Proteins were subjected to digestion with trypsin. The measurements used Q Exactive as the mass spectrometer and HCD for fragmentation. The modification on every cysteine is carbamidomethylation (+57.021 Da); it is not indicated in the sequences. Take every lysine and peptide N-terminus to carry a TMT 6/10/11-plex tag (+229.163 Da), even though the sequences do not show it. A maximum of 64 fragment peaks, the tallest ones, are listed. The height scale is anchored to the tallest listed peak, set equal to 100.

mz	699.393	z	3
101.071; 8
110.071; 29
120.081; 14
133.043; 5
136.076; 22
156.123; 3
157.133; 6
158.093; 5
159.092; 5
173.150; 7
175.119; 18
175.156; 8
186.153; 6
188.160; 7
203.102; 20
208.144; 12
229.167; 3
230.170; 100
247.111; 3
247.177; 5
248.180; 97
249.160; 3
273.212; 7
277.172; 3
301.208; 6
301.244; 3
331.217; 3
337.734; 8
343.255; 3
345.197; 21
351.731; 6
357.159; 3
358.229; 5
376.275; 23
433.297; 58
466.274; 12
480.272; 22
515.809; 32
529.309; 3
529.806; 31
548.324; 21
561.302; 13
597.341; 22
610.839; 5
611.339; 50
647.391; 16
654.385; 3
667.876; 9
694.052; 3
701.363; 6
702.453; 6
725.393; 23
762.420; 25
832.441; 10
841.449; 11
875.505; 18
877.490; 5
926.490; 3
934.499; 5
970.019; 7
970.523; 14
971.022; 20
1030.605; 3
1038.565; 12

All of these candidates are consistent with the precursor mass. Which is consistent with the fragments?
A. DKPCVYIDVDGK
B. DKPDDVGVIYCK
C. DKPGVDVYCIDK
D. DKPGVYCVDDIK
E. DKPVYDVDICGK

(A)
Matches (b and y ions) = 16 for A, 4 for B, 4 for C, 4 for D and 6 for E.

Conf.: firm, 99%
Labelled peaks: {"133.04": "C(cam) immonium", "136.08": "Y immonium", "230.17": "cleaved tag", "345.20": "b(1)", "351.73": "b(2)^2", "357.16": "internal-PCV", "376.28": "y(1)", "433.30": "y(2)", "480.27": "b(4)^2", "529.81": "b(5)^2", "548.32": "y(3)", "611.34": "b(6)^2", "647.39": "y(4)", "667.88": "b(7)^2", "702.45": "b(2)", "725.39": "b(8)^2", "762.42": "y(5)", "832.44": "b(10)^2", "875.51": "y(6)", "1038.57": "y(7)"}